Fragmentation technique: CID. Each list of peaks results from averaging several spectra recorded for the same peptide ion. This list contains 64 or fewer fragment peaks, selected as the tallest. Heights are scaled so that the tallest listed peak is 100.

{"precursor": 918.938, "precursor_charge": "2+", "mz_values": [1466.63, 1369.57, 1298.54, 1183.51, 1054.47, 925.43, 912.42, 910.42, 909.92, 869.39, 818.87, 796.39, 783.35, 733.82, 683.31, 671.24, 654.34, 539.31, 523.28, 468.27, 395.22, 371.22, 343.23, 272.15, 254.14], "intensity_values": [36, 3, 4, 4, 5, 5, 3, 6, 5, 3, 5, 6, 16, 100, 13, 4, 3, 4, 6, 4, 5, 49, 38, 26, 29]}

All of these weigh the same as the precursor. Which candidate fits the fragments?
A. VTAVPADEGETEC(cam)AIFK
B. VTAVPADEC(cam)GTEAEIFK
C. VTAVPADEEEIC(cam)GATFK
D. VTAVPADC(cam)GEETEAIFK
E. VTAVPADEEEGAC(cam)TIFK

The answer is VTAVPADEEEIC(cam)GATFK, option C. The b and y ions that match come to 14 for A, 14 for B, 20 for C, 13 for D and 17 for E.

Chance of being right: 0.99
Peak identities: b3-H2O = 254.14, b3 = 272.15, a4 = 343.23, b4 = 371.22, y3 = 395.22, b5 = 468.27, y5 = 523.28, b6 = 539.31, b7 = 654.34, internal PADEEE = 671.24, y6 = 683.31, y13^2+ = 733.82, y14^2+ = 783.35, y7 = 796.39, y15^2+ = 818.87, y16^2+ = 869.39, parent-H2O^2+ = 909.92, parent-H2O^2+ isotope = 910.42, b9 = 912.42, y8 = 925.43, y9 = 1054.47, y10 = 1183.51, y11 = 1298.54, y12 = 1369.57, y13 = 1466.63